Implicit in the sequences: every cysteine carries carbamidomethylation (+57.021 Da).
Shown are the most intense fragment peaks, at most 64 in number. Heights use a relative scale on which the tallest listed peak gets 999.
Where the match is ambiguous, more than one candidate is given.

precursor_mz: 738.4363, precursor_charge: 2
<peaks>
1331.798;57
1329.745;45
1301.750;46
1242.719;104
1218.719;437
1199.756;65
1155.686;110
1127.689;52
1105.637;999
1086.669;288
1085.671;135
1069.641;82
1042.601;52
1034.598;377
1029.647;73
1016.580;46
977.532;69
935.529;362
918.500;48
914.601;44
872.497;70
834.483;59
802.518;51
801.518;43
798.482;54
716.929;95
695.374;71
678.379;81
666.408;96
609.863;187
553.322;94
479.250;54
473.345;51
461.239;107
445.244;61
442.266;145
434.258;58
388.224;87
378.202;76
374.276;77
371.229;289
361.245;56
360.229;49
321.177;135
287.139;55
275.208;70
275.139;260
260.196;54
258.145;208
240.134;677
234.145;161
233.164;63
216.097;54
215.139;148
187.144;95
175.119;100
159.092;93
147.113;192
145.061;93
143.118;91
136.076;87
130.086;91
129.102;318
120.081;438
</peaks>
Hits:
1. [Carbamyl]-TILAVTRPFISSK (50%)
2. [Carbamyl]-TLLAVTRPFISSK (50%)
Mass alone cannot separate the I and L versions.
Precursor neutral mass: 1474.858 Da
What each peak is under the best match: 1105.637 y10; 240.134 b2-H2O; 120.081 Imm-F; 1218.719 y11; 1034.598 y9; 935.529 y8; 129.102 y1-H2O; 371.229 b3; 258.145 b2; 147.113 y1; 609.863 y11++; 234.145 y2; 442.266 b4; 321.177 y3; 1155.686 b10; 1242.719 b11; 666.408 y12++; 553.322 y10++; 145.061 b1; 130.086 y1-NH3; 678.379 y6; 445.244 int. PFIS; 834.483 y7; 434.258 y4; 1331.798 y12; 798.482 b7; 1127.689 a10; 1042.601 b9; 918.500 y8-NH3; 1016.580 y9-H2O; 1301.750 a12; 1329.745 b12

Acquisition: Species: Homo sapiens. Enzymatic digestion was performed using trypsin. Fragmentation used: HCD.